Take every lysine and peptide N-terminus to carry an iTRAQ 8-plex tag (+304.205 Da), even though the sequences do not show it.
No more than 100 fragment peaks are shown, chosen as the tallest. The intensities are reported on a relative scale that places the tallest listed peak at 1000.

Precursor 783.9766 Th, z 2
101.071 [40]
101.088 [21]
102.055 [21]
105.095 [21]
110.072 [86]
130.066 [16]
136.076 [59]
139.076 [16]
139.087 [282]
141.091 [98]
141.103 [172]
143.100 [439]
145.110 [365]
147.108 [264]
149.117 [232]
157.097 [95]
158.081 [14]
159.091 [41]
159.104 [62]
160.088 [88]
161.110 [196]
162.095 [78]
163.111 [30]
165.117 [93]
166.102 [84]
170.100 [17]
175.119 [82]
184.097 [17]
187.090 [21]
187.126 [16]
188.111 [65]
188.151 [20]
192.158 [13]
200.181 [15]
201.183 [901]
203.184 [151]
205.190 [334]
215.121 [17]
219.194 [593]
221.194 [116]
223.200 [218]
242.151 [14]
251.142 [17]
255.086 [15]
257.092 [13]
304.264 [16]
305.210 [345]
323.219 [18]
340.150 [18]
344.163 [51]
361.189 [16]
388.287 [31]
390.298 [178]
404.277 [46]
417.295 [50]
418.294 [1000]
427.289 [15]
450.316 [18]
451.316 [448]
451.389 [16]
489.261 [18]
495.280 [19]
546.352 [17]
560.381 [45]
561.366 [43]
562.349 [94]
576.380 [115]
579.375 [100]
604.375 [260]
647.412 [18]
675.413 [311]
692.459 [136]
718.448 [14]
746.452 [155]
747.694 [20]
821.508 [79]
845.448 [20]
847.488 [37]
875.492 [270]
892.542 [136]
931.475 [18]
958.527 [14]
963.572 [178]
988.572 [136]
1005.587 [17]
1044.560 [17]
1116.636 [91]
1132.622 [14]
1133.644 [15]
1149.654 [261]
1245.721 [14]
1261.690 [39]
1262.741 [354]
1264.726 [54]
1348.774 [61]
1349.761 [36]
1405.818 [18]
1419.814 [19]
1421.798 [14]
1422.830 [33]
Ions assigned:
ion	m/z
imm. Q	101.07
imm. E	102.06
imm. W	159.09
whole tag	305.21
a1	390.30
b1	418.29
y1	451.32
y2-H2O	561.37
y2-NH3	562.35
a2	576.38
y2	579.38
b2	604.38
a3	647.41
b3	675.41
y3	692.46
b4	746.45
y4	821.51
b5	875.49
y5	892.54
y6	963.57
b6	988.57
b7	1116.64
y7-NH3	1132.62
y7	1149.65
Peptide: LWAAELQK, probability 99%
Mods: only the fixed ones
Elemental formula: C59[13C]14H119N17[15N]2O18
Calculated monoisotopic mass: 1565.9391 Da
Intensity explained: 40%
Bonds covered: 7 of 7
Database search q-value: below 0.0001

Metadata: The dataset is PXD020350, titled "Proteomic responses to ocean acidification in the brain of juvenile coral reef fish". Biological source: Acanthochromis polyacanthus. The peptides result from digestion with trypsin. The mass spectrometer was Q Exactive HF.